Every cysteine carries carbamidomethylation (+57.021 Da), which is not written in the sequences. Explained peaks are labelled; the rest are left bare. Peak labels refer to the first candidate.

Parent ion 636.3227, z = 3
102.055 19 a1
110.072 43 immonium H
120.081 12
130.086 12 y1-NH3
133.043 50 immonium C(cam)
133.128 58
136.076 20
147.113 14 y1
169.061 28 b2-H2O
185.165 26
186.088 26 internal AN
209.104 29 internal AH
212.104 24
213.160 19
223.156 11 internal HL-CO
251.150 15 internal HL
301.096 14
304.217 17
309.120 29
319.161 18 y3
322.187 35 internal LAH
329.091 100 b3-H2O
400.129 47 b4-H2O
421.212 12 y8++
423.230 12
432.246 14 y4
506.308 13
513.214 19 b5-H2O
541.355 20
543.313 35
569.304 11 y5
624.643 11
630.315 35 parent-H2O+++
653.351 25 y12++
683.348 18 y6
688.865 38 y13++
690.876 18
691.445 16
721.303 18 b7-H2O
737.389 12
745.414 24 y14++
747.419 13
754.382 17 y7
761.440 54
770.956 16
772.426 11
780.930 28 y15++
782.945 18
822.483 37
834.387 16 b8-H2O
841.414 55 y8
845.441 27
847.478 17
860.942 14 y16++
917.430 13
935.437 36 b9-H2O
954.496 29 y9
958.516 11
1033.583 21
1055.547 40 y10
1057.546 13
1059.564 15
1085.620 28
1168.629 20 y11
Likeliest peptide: EGCALAHLTLSANHLGDK (99%)
Elemental formula: C80H131N25O27S; Theoretical neutral mass: 1905.9367 Da; Matched intensity: 58%; Bond coverage: 15 of 17; Protein match: Tonsoku-like protein (TONSL, Q96HA7); Protein's organism: Homo sapiens; Precursor neutral mass: 1905.946 Da; Residues the ladder does not order: E1-G2, G16-D17

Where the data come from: Biological source: Homo sapiens. The study asks which proteins lenalidomide targets for ubiquitination and degradation in myeloid cells relevant to del(5q) myelodysplastic syndrome. Triplex SILAC-labelled cells treated with DMSO or lenalidomide at several doses were mixed and analysed both after diGly (K-ε-GG) ubiquitin remnant enrichment and at the whole proteome level, each with two label-swapped replicates and basic reversed-phase fractionation. Sample details: extract: whole proteome; method: triplex SILAC (light/medium/heavy), basic reversed-phase fractionation, Q Exactive; silac mix: light DMSO, medium lenalidomide 1 uM, heavy lenalidomide 10 uM; fraction: 09. The protease used was trypsin. Fragmentation | HCD.